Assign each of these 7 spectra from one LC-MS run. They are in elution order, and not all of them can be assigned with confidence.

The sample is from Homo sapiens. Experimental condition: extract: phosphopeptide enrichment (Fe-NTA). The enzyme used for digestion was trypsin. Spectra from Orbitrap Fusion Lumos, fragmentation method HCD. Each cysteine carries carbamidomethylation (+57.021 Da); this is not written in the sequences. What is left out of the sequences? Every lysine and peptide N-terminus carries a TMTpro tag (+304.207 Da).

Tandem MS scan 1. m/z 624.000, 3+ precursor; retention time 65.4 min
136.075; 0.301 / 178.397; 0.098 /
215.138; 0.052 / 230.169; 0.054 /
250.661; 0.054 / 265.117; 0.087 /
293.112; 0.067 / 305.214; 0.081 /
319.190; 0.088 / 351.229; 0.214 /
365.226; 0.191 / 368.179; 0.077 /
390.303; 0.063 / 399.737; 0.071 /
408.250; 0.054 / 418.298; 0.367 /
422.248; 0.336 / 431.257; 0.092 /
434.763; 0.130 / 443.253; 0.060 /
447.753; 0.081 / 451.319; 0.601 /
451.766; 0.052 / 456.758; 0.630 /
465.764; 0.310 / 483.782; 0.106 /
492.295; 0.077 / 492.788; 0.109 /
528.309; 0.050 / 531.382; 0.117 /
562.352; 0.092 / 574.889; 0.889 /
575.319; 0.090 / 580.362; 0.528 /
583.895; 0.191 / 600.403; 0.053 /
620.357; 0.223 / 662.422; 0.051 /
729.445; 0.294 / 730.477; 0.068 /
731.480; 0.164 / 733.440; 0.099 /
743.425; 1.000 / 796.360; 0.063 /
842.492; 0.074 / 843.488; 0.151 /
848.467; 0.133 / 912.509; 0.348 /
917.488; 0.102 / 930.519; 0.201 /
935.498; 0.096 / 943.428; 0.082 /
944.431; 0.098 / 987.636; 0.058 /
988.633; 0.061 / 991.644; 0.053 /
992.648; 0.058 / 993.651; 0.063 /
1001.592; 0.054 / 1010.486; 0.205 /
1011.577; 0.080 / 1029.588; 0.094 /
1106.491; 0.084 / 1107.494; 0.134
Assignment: LIS[+79.9663]ENSVYEK
Conf.: almost certain, 99%
Intensity explained: 42%
Protein's organism: Homo sapiens
Order not fixed by the main ion series: S3-S6
Peaks accounted for: y3+ at 743.425, y1+ at 451.319, y2+ at 580.362, b1+ at 418.298, imm. Y at 136.075, b4-H3PO4+ at 729.445, b6-H2O+ at 1010.486, b6-H3PO4+ at 930.519, b5-H3PO4+ at 843.488, b2+ at 531.382, prec++ at 935.498, b7-H3PO4+ at 1029.588, y2-H2O+ at 562.352, internal YE-CO at 265.117, cleaved tag at 305.214, y4+ at 842.492, internal YE at 293.112, a1+ at 390.303, b3-H3PO4+ at 600.403

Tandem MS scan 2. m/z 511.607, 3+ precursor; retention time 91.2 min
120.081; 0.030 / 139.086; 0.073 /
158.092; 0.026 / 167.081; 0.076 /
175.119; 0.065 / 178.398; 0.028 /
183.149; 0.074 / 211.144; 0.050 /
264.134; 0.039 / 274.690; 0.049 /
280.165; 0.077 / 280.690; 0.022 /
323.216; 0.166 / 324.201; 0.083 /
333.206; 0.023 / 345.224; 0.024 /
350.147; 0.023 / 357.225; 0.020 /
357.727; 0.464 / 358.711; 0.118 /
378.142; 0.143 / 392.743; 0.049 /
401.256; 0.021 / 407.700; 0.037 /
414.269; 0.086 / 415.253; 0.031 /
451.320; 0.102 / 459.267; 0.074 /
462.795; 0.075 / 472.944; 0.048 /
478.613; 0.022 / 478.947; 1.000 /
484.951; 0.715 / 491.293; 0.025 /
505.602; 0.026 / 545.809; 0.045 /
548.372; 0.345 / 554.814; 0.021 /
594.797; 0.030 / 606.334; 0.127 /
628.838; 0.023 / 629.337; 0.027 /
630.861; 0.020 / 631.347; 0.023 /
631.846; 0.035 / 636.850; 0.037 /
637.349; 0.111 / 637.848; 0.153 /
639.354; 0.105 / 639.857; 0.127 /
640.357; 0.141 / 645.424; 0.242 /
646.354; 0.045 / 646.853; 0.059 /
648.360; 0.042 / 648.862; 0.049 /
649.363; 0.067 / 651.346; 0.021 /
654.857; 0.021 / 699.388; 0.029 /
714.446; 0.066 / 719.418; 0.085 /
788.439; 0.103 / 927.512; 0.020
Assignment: WRS[+79.9663]IFNLGR
Conf.: almost certain, 99%
Intensity explained: 31%
Protein's organism: Homo sapiens
Order not fixed by the main ion series: L7-G8
Peaks accounted for: prec-H3PO4+++ at 478.947, y5+ at 606.334, b3-H3PO4++ at 358.711, y7-H3PO4+ at 788.439, y6+ at 719.418, b2++ at 324.201, y4+ at 459.267, y1+ at 175.119, b6-H3PO4++ at 545.809, b3++ at 407.700, b4-H3PO4++ at 415.253, b6++ at 594.797, imm. F at 120.081, prec-H2O+++ at 505.602, y1-NH3+ at 158.092, b1+ at 491.293, y3+ at 345.224, b8-H3PO4++ at 630.861

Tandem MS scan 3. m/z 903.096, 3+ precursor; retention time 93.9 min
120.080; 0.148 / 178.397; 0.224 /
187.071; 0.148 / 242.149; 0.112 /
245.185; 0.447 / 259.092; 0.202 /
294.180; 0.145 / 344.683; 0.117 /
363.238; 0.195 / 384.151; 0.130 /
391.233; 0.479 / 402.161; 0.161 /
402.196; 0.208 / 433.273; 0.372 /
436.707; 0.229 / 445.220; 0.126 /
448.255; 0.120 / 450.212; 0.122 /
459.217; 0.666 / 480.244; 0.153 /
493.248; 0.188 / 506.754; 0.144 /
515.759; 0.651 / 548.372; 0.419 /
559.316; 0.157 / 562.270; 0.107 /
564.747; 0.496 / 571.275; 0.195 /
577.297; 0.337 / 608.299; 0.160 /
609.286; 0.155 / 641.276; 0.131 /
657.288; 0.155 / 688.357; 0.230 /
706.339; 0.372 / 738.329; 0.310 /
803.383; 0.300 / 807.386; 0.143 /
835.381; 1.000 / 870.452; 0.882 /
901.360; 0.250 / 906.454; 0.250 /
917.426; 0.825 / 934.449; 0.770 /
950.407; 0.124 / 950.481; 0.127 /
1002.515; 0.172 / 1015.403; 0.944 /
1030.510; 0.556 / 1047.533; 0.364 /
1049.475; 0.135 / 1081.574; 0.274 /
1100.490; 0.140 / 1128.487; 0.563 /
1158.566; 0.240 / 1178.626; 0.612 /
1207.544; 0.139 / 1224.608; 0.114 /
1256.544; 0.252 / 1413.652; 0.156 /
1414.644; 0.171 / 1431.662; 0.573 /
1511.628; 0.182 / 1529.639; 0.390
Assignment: QGS[+79.9663]EDNLQGTDPPPVGEEEVLL
Conf.: almost certain, 99%
Intensity explained: 50%
Protein's organism: Homo sapiens
Order not fixed by the main ion series: G2-S3, E4-D5, G9-D11, P13-V20
Peaks accounted for: b6+ at 1015.403, b6-H3PO4+ at 917.426, y11+ at 1178.626, b11-H3PO4+ at 1431.662, b7+ at 1128.487, b7-H3PO4+ at 1030.510, internal PPPV at 391.233, y2+ at 245.185, b11+ at 1529.639, b1+ at 433.273, internal PPPVGE at 577.297, b5-H3PO4+ at 803.383, y10+ at 1081.574, b8+ at 1256.544, b5+ at 901.360, b8-H3PO4+ at 1158.566, b4-H3PO4+ at 688.357, internal EE at 259.092, b11-H2O+ at 1511.628, internal QGTD at 402.161, b3-H3PO4+ at 559.316, internal PPVGEE at 609.286, b3+ at 657.288, internal PPVGE at 480.244, internal GE at 187.071, internal PPV at 294.180, a7+ at 1100.490, internal PVGEEE at 641.276, internal PPPVG at 448.255, internal LQ at 242.149

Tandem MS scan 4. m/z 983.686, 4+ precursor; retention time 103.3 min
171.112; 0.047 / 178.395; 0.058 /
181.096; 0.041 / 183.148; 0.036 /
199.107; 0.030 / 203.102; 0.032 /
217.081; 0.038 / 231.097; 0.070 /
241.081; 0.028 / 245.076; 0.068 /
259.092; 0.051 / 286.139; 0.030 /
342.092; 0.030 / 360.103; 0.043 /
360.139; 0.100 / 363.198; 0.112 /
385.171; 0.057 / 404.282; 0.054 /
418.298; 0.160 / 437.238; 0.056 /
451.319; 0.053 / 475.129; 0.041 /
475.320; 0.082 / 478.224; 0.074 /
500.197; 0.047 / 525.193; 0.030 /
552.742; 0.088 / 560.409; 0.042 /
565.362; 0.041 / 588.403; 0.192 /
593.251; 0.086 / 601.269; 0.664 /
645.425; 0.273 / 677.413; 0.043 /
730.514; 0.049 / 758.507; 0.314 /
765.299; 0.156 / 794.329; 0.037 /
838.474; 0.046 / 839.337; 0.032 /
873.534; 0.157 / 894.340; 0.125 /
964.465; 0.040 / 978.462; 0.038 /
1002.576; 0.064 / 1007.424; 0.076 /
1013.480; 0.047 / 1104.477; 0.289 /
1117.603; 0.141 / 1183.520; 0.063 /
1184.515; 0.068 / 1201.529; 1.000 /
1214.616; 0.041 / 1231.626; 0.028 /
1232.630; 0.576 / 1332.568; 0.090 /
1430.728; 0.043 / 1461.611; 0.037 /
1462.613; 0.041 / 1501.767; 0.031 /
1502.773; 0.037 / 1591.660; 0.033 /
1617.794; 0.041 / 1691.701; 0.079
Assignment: LGLGIDEDDPTADDTS[+79.9663]AAVTEEMPPLEGDDDTSR
Conf.: more likely than not, 65%
Not ruled out: LGLGIDEDDPTADDT[+79.9663]SAAVTEEMPPLEGDDDTSR [less likely, 30%]
Protein's organism: Homo sapiens
Peaks accounted for, assuming the first: y11+ at 1201.529, y11++ at 601.269, b9+ at 1232.630, b5+ at 758.507, y10+ at 1104.477, b4+ at 645.425, b3+ at 588.403, b1+ at 418.298, b6+ at 873.534, y7+ at 765.299, b8+ at 1117.603, y8+ at 894.340, y3+ at 363.198, internal TEE at 360.139, y12+ at 1332.568, y10++ at 552.742, y5+ at 593.251, b2+ at 475.320, y15+ at 1691.701, y9+ at 1007.424, y4+ at 478.224, internal TE at 231.097, y11-H2O+ iso1 at 1184.515, internal DE at 245.076, b7+ at 1002.576, y11-H2O+ at 1183.520, internal DPTA at 385.171, internal PPLE at 437.238, internal EE at 259.092, a5+ at 730.514, internal GL at 171.112, internal PTADD at 500.197, b11+ at 1430.728, internal DED at 360.103, a3+ at 560.409, internal PT-H2O at 181.096, b9-H2O+ at 1214.616, internal DEDD at 475.129, y13+ iso1 at 1462.613, internal DT at 217.081, b12+ iso1 at 1502.773, y13+ at 1461.611, internal TE-CO at 203.102, b12+ at 1501.767, internal DED-H2O at 342.092, internal GID at 286.139, internal PT at 199.107, internal EE-H2O at 241.081

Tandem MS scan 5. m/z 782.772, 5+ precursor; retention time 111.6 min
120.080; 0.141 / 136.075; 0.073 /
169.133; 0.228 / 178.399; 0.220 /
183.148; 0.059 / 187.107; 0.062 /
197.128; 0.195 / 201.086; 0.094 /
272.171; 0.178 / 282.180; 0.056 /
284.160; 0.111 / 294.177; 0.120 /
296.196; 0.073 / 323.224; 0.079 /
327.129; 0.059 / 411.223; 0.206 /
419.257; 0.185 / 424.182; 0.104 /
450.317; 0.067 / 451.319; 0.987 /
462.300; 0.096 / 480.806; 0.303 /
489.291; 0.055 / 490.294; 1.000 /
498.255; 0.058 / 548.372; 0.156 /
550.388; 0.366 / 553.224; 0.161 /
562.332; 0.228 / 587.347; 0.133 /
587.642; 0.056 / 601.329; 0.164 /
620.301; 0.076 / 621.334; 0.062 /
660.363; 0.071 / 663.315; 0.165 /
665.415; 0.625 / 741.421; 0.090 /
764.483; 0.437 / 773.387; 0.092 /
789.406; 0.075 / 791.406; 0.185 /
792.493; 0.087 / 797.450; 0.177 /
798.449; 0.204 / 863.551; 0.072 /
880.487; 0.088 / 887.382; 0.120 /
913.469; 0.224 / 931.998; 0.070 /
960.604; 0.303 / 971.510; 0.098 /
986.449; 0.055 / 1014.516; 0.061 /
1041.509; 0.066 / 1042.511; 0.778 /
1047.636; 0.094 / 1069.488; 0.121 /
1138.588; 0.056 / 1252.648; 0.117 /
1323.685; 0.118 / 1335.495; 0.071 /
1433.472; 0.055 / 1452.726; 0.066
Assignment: NAPPGGDEPLAETES[+79.9663]ES[+79.9663]EAELAGFSPVVDVK
Conf.: about even, 50%
Not ruled out: NAPPGGDEPLAET[+79.9663]ES[+79.9663]ESEAELAGFSPVVDVK [less likely, 20%]; NAPPGGDEPLAET[+79.9663]ESES[+79.9663]EAELAGFSPVVDVK [less likely, 15%]; NAPPGGDEPLAETESES[+79.9663]EAELAGFS[+79.9663]PVVDVK [less likely, 5%]
Protein's organism: Homo sapiens
Peaks accounted for, assuming the first: b2+ at 490.294, y1+ at 451.319, b8+ at 1042.511, y3+ at 665.415, y4+ at 764.483, y2+ at 550.388, y6++ at 480.806, y6+ at 960.604, internal PV-CO at 169.133, b7+ at 913.469, internal EPLA at 411.223, b6+ at 798.449, internal PV at 197.128, b1+ at 419.257, internal PPGGDE at 553.224, imm. F at 120.080, b3+ at 587.347, b11+ at 1323.685, b10+ at 1252.648, internal SPV at 284.160, internal PPGGD at 424.182, a2+ at 462.300, internal AE at 201.086, y7+ at 1047.636, b5+ at 741.421, internal PVV at 296.196, y5+ at 863.551, b12+ at 1452.726, a8+ at 1014.516, internal PGGD at 327.129, internal PLA at 282.180

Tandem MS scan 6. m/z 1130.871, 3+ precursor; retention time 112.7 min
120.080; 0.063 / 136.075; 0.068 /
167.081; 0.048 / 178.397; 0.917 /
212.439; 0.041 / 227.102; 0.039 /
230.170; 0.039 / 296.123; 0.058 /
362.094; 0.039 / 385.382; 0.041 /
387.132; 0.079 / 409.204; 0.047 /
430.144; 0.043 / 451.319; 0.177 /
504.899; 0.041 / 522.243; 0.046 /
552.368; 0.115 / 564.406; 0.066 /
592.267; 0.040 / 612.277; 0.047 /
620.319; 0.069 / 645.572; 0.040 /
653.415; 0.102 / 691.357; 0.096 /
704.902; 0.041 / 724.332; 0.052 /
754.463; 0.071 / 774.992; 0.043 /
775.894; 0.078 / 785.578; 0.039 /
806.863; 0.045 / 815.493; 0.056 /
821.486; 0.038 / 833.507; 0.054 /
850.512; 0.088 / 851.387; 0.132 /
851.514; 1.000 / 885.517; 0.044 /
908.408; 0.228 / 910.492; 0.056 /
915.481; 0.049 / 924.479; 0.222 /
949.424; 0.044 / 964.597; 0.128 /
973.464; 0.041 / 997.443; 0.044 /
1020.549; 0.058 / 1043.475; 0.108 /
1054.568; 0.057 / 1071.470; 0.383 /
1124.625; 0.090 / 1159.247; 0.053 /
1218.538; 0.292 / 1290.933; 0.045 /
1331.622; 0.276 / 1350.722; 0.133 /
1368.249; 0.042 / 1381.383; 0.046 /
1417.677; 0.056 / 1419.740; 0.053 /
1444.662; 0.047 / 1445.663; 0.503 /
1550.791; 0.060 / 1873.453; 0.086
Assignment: GEEACGYFLNPSLMS[+79.9663]PECLPTTTK
Conf.: almost certain, 99%
Intensity explained: 64%
Protein's organism: Homo sapiens
Order not fixed by the main ion series: G1-E3, P11-S15, P16-E17
Peaks accounted for: y5+ at 851.514, b10+ at 1445.663, b7+ at 1071.470, b8+ at 1218.538, b9+ at 1331.622, b6+ at 908.408, y14-H3PO4++ at 924.479, y1+ at 451.319, y9+ at 1350.722, b5+ at 851.387, y6+ at 964.597, y2+ at 552.368, a7+ at 1043.475, y3+ at 653.415, b4+ at 691.357, y7+ at 1124.625, internal PEC at 387.132, y11-H3PO4++ at 775.894, y4+ at 754.463, b3+ at 620.319, imm. Y at 136.075, imm. F at 120.080, y11-H3PO4+ at 1550.791, a10+ at 1417.677, y5-H2O+ at 833.507, y10-H3PO4+ at 1419.740, y14++ at 973.464, internal PE at 227.102

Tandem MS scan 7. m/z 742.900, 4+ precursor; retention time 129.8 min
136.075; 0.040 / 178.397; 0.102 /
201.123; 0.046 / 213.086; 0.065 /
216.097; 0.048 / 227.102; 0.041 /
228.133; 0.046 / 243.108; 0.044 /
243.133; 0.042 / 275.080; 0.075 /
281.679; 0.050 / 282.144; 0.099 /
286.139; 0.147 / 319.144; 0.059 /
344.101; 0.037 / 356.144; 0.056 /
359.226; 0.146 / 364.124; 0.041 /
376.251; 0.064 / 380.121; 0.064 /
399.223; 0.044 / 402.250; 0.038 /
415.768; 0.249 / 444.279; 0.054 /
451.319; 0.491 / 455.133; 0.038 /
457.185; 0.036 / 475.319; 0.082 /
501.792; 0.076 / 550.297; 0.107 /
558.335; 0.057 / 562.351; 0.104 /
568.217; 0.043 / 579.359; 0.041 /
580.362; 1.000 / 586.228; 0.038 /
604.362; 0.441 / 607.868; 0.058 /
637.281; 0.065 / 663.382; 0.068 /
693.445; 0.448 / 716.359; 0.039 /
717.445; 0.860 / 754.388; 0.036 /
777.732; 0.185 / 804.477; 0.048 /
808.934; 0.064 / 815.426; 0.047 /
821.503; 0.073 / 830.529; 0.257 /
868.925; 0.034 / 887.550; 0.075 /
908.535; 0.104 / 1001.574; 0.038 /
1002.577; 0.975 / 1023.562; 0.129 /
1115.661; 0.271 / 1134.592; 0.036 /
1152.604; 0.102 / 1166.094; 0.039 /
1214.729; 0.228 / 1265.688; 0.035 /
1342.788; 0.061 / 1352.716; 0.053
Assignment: AVELLGDIVQNCSLEDSQIEK
Conf.: almost certain, 99%
Intensity explained: 75%
Protein's organism: Homo sapiens
Order not fixed by the main ion series: N11-C12
Peaks accounted for: y2+ at 580.362, b7+ at 1002.577, b4+ at 717.445, y1+ at 451.319, y3+ at 693.445, b3+ at 604.362, b8+ at 1115.661, b5+ at 830.529, b9+ at 1214.729, internal LGD at 286.139, y6+ at 1023.562, y2-H2O+ at 562.351, y5+ at 908.535, y7+ at 1152.604, b2+ at 475.319, b6+ at 887.550, internal NC at 275.080, y4+ at 821.503, b1+ at 376.251, b10+ at 1342.788, y9+ at 1352.716, y2-H2O++ at 281.679, y4-NH3+ at 804.477, internal SQ at 216.097, internal VQ at 228.133, internal SL at 201.123, internal QN at 243.108, internal LLGD at 399.223, internal EL at 243.133, y4-H2O++ at 402.250, y7-H2O+ at 1134.592, y8+ at 1265.688, y12-H2O++ at 868.925